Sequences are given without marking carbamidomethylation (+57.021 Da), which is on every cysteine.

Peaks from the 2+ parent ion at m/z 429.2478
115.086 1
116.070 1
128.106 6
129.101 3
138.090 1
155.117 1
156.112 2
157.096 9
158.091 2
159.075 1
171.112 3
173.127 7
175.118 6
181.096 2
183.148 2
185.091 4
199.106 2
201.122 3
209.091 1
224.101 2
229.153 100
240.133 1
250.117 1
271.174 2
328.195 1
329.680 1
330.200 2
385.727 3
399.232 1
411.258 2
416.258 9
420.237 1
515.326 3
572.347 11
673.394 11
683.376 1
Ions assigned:
  157.096 a2
  158.091 y1-NH3
  175.118 y1
  185.091 b2
  271.174 y2-NH3
  328.195 y7-H2O++
  385.727 y8++
  399.232 y4-NH3
  416.258 y4
  420.237 prec-H2O++
  515.326 y5
  572.347 y6
  673.394 y7
Candidate sequences:
1. SPTGVGALR | 99%
Formula: C36H64N12O12; Precursor mass error: +5.1 ppm; Bond coverage: 6 of 8; Observed mass: 856.481 Da

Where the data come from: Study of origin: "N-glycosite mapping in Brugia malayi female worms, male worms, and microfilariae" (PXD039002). Species of origin: Brugia malayi. Worm lysis in SDS/DTT, FASP trypsin digestion, optional Fbs1-GYR N-glycopeptide enrichment, PNGase F deglycosylation in 18O water; nanoLC C18 (Aurora 25 cm) 180 min gradient, Q Exactive, top-10 stepped-energy HCD, technical triplicates. Recorded for this sample: material: microfilariae; time: microfilariae; treatment: PNGase F deglycosylation in 18O water; extract: total tryptic peptides (no enrichment). Peptides were generated by digestion with trypsin. Acquisition: HCD on Q Exactive.